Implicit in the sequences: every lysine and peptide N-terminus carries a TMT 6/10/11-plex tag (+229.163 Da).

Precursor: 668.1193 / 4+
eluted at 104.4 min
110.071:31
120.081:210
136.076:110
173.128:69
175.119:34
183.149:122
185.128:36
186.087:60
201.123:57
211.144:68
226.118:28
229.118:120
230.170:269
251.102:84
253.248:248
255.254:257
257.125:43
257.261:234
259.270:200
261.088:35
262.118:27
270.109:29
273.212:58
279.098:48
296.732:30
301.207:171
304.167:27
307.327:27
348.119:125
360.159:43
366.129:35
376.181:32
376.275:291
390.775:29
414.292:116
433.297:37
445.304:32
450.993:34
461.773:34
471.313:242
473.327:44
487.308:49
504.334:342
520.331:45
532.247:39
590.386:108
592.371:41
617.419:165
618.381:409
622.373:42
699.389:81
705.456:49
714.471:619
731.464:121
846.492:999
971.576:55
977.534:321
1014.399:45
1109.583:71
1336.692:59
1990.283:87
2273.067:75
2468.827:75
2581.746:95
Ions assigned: 376.275 -> y1+, 504.334 -> y2+, 617.419 -> y3+, 714.471 -> y4+, 301.207 -> b1+, 414.292 -> b2+, 471.313 -> b3+, 618.381 -> b4+, 731.464 -> b5+, 846.492 -> b6+, 977.534 -> b7+, 1336.692 -> b10+, 487.308 -> y2-NH3+, 273.212 -> a1+, 590.386 -> a4+, 173.128 -> SI-CO internal, 183.149 -> PL-CO internal, 185.128 -> IA internal, 186.087 -> AN internal, 201.123 -> SI internal, 211.144 -> PL internal, 229.118 -> ID internal, 251.102 -> YS internal, 257.125 -> ANA internal, 279.098 -> DY internal, 348.119 -> DYS-H2O internal, 360.159 -> IDM internal, 366.129 -> DYS internal, 120.081 -> immonium F, 136.076 -> immonium Y, 230.170 -> whole tag
Sequence: AIGFIDMMIDYSIANAPLQK (99%)
Modifications: only the fixed ones | Theoretical neutral mass: 2668.4374 Da | Matched intensity: 71% | Backbone bonds with an ion: 12 of 19 | Order not fixed by the main ion series: M8-D10, Y11-A16

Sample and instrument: organism=Lathyrus oleraceus subsp. oleraceus. Sample details: material: seed protein isolate. Enzymatic digestion was performed using trypsin. Acquisition instrument: Q Exactive.